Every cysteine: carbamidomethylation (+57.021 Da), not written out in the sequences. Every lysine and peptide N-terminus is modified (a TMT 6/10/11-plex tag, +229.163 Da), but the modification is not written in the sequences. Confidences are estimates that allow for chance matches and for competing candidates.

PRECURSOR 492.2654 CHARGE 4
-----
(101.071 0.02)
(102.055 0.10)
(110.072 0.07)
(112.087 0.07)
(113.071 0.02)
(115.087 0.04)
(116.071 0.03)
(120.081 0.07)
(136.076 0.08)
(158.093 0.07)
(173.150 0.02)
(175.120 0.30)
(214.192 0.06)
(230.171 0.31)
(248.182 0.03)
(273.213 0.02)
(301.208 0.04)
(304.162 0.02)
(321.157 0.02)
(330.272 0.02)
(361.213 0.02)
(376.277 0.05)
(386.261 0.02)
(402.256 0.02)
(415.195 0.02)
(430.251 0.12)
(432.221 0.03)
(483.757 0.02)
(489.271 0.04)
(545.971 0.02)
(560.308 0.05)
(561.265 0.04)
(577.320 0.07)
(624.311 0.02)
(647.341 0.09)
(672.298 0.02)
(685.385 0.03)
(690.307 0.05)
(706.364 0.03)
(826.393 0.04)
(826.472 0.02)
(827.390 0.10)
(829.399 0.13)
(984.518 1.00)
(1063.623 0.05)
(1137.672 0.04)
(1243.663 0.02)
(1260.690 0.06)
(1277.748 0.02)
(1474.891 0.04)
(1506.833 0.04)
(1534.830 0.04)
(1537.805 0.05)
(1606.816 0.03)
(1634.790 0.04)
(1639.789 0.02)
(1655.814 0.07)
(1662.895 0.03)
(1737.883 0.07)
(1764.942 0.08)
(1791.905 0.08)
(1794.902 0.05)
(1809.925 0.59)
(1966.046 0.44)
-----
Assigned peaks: 101.07 = immonium Q, 102.06 = immonium E, 112.09 = immonium R-NH3, 120.08 = immonium F, 158.09 = y1-NH3, 175.12 = y1, 230.17 = intact tag, 273.21 = a1, 301.21 = b1, 304.16 = y2, 402.26 = a2, 415.20 = y3-NH3, 430.25 = b2, 432.22 = y3, 561.27 = y4, 577.32 = b3, 672.30 = y5-H2O, 690.31 = y5, 706.36 = b4, 1063.62 = b5, 1243.66 = y8-NH3, 1260.69 = y8, 1506.83 = a9, 1534.83 = b9, 1662.90 = b10, 1966.05 = p
Peptide call: AEFEKGREEQER
Conf.: 99%
Modified residues: only the fixed ones | Molecular formula: C78[13C]8H138N22[15N]2O28 | Error: +0.2 ppm | Share of listed intensity explained: 39% | Bonds covered: 10 of 11 | From protein: Centrosomal protein of 131 kDa (CEP131, Q9UPN4) | Residues: 838-849 | Protein's organism: Homo sapiens | Observed mass: 1965.032 Da | Residues the ladder does not order: G6-R7

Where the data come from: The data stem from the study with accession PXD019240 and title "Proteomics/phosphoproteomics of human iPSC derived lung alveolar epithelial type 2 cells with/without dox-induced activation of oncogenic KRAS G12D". Species sampled: Homo sapiens. Sample details: strain: iPSC line with NKX2-1 GFP and SFTPC tdTomato reporters; material: iPSC-derived alveolar epithelial type 2 cells; genotype: doxycycline-inducible KRAS G12D in AAVS1; extract: whole proteome; tmt mix: doxycycline vs vehicle. Enzyme used for proteolysis: trypsin. Analysis was carried out on Q Exactive HF-X. Processing: isotope clusters collapsed and converted to charge 1; other peaks left as measured.